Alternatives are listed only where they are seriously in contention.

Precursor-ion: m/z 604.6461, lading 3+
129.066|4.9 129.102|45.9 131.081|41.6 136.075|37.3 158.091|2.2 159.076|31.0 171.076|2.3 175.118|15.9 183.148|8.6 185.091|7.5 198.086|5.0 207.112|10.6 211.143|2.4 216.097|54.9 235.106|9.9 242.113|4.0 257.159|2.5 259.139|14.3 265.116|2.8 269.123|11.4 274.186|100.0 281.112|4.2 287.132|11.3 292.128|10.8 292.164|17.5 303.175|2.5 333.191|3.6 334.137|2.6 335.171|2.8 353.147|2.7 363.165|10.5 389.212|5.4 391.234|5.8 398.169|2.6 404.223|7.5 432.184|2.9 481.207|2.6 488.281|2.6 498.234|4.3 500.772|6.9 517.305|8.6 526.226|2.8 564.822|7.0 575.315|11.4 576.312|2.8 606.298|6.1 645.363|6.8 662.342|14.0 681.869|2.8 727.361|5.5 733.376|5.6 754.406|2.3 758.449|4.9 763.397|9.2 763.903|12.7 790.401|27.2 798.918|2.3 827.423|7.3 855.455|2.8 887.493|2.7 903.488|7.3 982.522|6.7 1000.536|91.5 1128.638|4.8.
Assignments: 175.118 y1 +R | 274.186 y2 +V | 389.212 y3 +D | 488.281 y4 +V | 575.315 y5 +S | 662.342 y6 +S | 733.376 y7 +A | 790.401 y8 +G | 903.488 y9 +I | 1000.536 y10 +P | 500.772 y10^2+ | 1128.638 y11 +K | 564.822 y11^2+ | 681.869 y13^2+ +AY | 763.397 y14^2+ +Y | 798.918 y15^2+ +A | 827.423 y16^2+ +G | 159.076 b2 +SA | 216.097 b3 +G | 287.132 b4 +A | 158.091 y1-NH3 | 257.159 y2-NH3 | 982.522 y10-H2O | 198.086 b3-H2O | 269.123 b4-H2O | 432.184 b5-H2O | 131.081 a2 | 259.139 a4 | 129.066 internal-AG | 183.148 internal-PI-CO | 207.112 internal-AY-CO | 211.143 internal-PI | 235.106 internal-AY | 292.128 internal-GAY | 292.164 internal-YK | 363.165 internal-AGAY | 398.169 internal-YAY | 136.075 imm Y | 763.903 y14^2+ 13C
Assignment: SAGAYAYKPIGASSVDVR
Reliability: confident, 99%
Modified residues: none
Precursor mass error: -2.7 ppm
Matched intensity: 81%
Cleavages seen: 15 of 17
From protein: Inositol hexakisphosphate kinase 2 (IP6K2, Q9UHH9)

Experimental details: Taxonomy: Homo sapiens. Fragmentation was done with HCD.